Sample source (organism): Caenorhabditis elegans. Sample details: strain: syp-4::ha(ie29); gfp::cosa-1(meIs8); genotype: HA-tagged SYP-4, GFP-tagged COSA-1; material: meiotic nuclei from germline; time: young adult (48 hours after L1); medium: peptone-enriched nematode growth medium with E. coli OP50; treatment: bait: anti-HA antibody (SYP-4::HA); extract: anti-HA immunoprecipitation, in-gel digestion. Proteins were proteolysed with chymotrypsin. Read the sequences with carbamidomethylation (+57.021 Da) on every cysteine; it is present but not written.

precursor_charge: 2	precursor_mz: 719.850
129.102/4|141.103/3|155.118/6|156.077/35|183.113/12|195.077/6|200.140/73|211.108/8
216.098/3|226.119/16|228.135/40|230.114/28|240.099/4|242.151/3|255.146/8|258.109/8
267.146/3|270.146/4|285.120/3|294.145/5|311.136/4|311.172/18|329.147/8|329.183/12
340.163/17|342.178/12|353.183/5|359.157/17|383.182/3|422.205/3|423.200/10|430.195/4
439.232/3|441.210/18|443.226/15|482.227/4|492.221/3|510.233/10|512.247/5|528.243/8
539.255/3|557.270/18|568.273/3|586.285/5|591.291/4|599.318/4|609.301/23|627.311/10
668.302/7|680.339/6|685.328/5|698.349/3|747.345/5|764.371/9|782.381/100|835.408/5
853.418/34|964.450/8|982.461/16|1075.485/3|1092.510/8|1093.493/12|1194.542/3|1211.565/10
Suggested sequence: NLTQEAPQNTSVH
How sure: 99%
Chemical formula: C59H95N19O23
Explained intensity: 82%
Bond coverage: 11 of 12
Protein match: Lamin-1 (lmn-1, Q21443)
Protein's organism: Caenorhabditis elegans
Termini: one end was not made by the enzyme
Order not fixed by the main ion series: N1-L2
Peak labels:
y1: 156.077
a2: 200.140
b2-NH3: 211.108
int. NT: 216.098
int. PQ: 226.119
b2: 228.135
int. TQ: 230.114
int. QE-H2O: 240.099
y2: 255.146
int. QE: 258.109
int. QEA-H2O: 311.136
b3-H2O: 311.172
int. QEA: 329.147
b3: 329.183
int. PQN: 340.163
y3: 342.178
int. TQE: 359.157
y7-NH3++: 383.182
int. TQEA: 430.195
b4-H2O: 439.232
int. PQNT: 441.210
y4: 443.226
int. PQNTS: 528.243
y5-H2O: 539.255
y5: 557.270
b5-H2O: 568.273
b5: 586.285
int. PQNTSV: 627.311
y6-NH3: 668.302
y6: 685.328
y7-H2O: 764.371
y7: 782.381
y8-H2O: 835.408
y8: 853.418
y9-H2O: 964.450
y9: 982.461
y10-H2O: 1092.510
y10-NH3: 1093.493
y11-NH3: 1194.542
y11: 1211.565